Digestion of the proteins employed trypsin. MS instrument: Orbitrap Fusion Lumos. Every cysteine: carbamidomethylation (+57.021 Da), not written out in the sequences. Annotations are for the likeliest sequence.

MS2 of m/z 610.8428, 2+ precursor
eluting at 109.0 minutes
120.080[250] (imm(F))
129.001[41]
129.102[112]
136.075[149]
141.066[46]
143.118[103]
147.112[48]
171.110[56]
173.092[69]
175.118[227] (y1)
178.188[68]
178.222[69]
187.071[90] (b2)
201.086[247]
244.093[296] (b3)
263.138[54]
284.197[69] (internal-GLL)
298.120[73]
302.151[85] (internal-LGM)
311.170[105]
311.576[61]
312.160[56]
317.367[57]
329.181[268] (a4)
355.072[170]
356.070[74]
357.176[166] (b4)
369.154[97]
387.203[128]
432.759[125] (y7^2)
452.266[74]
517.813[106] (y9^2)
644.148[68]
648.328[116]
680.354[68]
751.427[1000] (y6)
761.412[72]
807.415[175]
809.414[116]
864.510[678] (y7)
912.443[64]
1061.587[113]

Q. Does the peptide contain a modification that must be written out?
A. No, none to report.

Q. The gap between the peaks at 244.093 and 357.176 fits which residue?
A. The distance between the peaks is 113.083, which fits the residue mass of leucine or isoleucine (L/I), 113.084.

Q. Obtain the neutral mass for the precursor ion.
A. 1219.671 Da, i.e. (m/z − 1.00728) × 2.

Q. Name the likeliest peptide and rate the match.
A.
1. ADGLLGMFLKR	98%

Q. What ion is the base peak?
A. m/z 751.427 represents y6, namely the last 6 residues (GMFLKR), charge 1+.